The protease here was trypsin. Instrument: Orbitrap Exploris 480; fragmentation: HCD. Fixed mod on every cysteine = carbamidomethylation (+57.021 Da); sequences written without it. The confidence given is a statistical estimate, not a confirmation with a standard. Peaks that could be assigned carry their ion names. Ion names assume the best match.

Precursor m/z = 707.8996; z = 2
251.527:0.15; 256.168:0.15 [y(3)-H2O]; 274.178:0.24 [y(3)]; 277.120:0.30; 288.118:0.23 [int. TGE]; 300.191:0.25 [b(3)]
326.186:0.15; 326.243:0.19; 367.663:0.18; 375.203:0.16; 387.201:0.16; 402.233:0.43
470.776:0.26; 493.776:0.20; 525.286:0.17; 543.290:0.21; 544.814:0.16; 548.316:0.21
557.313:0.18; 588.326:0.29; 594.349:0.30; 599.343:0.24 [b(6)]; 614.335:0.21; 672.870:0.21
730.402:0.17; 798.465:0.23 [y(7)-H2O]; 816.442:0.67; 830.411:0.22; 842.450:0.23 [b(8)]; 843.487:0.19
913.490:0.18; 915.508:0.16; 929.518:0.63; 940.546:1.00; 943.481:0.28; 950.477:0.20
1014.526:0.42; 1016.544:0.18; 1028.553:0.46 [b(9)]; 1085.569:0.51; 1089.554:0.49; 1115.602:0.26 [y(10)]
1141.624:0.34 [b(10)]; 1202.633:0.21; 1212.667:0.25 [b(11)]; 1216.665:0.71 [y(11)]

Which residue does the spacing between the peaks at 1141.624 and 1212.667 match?
The gap amounts to 71.043; the matching residue is alanine (A) at residue mass 71.037.

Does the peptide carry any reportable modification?
No modification to report.

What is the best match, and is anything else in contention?
VVTGELKDWLAAL (0.99)